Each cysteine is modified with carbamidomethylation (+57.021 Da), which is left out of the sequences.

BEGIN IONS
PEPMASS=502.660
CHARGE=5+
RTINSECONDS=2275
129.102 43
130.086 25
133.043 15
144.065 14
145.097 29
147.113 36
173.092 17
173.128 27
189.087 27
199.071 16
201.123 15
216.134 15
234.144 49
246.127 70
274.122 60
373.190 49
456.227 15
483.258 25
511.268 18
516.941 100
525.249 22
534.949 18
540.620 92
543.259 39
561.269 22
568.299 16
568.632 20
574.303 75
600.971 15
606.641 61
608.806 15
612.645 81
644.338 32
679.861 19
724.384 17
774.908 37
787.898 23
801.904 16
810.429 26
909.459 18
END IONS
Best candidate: CLVTSLDTATAGHGRRTQHNVSK
How sure: 90%
Modified residues: only the fixed ones
Elemental formula: C102H173N37O35S
Matched intensity: 78%
Bond coverage: 10 of 22
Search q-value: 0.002
Protein: Kinesin-like protein KIF20B isoform X1 (LOC113499871, A0A7E5W7P1)
Precursor neutral mass: 2508.264 Da
Matched peaks:
129.102  y1-H2O
130.086  y1-NH3
133.043  a1
145.097  int. TA-CO
147.113  y1
173.092  int. TA
173.128  int. VT-CO
189.087  int. TS
201.123  int. VT
216.134  y2-H2O
234.144  y2
246.127  a2
274.122  b2
373.190  b3
456.227  b4-H2O
483.258  y13^3
516.941  y14^3
540.620  y15^3
543.259  b5-H2O
561.269  b5
574.303  y16^3
612.645  y17^3
679.861  y12-H2O^2
724.384  y13^2
774.908  y14^2
810.429  y15^2
909.459  y17-H2O^2

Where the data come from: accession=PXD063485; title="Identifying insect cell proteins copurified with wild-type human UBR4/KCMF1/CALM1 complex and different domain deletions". The sample originates from Trichoplusia ni. Conditions of this sample: strain: High Five cells; material: purified recombinant human UBR4/KCMF1/CALM1 complex with copurified insect proteins; extract: HisTrap affinity and size-exclusion purification. Digestion enzyme: trypsin. Spectra were acquired by HCD fragmentation; the instrument was Orbitrap Exploris 480.